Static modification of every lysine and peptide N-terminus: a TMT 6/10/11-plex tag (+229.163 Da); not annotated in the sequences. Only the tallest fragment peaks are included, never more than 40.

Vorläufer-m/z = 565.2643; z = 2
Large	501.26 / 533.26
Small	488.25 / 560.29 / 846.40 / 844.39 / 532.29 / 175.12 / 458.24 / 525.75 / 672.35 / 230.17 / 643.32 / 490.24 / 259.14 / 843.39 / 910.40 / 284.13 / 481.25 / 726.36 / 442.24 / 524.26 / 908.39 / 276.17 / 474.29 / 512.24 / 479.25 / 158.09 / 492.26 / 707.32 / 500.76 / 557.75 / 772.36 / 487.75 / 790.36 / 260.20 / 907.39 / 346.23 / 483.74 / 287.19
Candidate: GSGEM(+15.99)M(+15.99)TR
Reliability: 90%
PTMs: oxidation on M5 and oxidation on M6 | Molecular formula: C40[13C]4H77N12[15N]O17S2 | Error: +3.0 ppm | Share of listed intensity explained: 32% | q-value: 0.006
Explained peaks:
y1 +R: 175.12
y2 +T: 276.17
b1 +G: 287.19
b4 +SGE: 560.29
b5 +M(+15.99): 707.32
y1-NH3: 158.09
y2-NH3: 259.14
b5-CH4SO: 643.32
b6-CH4SO: 790.36
a2: 346.23
a4: 532.29
prec-CH4SO²⁺: 533.26
tag ion: 230.17

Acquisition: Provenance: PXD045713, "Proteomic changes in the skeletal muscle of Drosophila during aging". Sample: Drosophila melanogaster. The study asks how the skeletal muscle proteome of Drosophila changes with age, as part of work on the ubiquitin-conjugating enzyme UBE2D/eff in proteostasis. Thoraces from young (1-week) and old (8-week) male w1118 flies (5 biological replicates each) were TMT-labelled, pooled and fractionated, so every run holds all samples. Digestion of the proteins employed trypsin. Setup: Orbitrap Fusion, HCD.